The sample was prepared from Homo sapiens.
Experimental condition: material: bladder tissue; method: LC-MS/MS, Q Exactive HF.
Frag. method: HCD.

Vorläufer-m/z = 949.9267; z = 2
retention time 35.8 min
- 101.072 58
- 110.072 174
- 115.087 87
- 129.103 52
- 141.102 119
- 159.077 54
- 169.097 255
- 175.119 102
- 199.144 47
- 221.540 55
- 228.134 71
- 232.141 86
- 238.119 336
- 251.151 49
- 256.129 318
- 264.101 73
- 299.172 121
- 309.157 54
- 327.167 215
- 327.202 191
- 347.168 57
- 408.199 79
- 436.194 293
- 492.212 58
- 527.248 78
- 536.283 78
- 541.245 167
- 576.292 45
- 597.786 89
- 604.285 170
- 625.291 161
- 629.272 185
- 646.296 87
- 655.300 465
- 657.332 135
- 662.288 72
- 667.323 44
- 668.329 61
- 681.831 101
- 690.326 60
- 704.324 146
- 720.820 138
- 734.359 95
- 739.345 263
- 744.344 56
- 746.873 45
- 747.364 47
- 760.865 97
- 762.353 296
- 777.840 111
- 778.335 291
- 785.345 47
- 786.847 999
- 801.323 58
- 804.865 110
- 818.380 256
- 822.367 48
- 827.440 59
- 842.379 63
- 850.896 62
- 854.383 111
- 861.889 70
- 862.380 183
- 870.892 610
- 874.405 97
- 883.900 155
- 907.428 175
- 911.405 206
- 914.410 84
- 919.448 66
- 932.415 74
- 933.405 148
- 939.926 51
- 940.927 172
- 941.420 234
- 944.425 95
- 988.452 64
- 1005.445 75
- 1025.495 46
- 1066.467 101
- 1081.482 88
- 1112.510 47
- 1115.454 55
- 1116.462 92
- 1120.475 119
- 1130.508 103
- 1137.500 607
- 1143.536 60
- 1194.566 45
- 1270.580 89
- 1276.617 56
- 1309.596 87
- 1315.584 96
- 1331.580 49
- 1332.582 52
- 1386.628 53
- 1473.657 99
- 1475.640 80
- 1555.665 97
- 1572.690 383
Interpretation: ASPAPGSGHPEGPGAHLDMN
Match confidence: 0.99
Mods: none
Calculated mass: 1897.8377 Da
Error: +0.6 ppm
Matched intensity: 62%
Protein: Mitochondrial import receptor subunit TOM70 (TOMM70, O94826)
Protein's organism: Homo sapiens
Stretches of unproven order: G6-S7, P10-E11, P13-A15
Peak annotations: [(264.101, "y2"), (492.212, "y4"), (629.272, "y5"), (854.383, "y8"), (911.405, "y9"), (1137.500, "y11"), (1331.580, "y13"), (1475.640, "y15"), (1572.690, "y16"), (786.847, "y16^2"), (822.367, "y17^2"), (870.892, "y18^2"), (914.410, "y19^2"), (159.077, "b2"), (256.129, "b3"), (327.167, "b4"), (625.291, "b8"), (762.353, "b9"), (988.452, "b11"), (1270.580, "b15"), (704.324, "b16^2"), (760.865, "b17^2"), (818.380, "b18^2"), (883.900, "b19^2"), (1120.475, "y11-17"), (1555.665, "y16-17"), (777.840, "y16-18^2"), (778.335, "y16-17^2"), (861.889, "y18-18^2"), (862.380, "y18-17^2"), (238.119, "b3-18"), (309.157, "b4-18"), (744.344, "b9-18"), (228.134, "a3"), (299.172, "a4"), (734.359, "a9"), (940.927, "precursor-18^2"), (941.420, "precursor-17^2"), (141.102, "int. PA-28"), (169.097, "int. PA"), (251.151, "int. HL"), (436.194, "int. PGSGH"), (110.072, "immonium H"), (1332.582, "y13 13C")]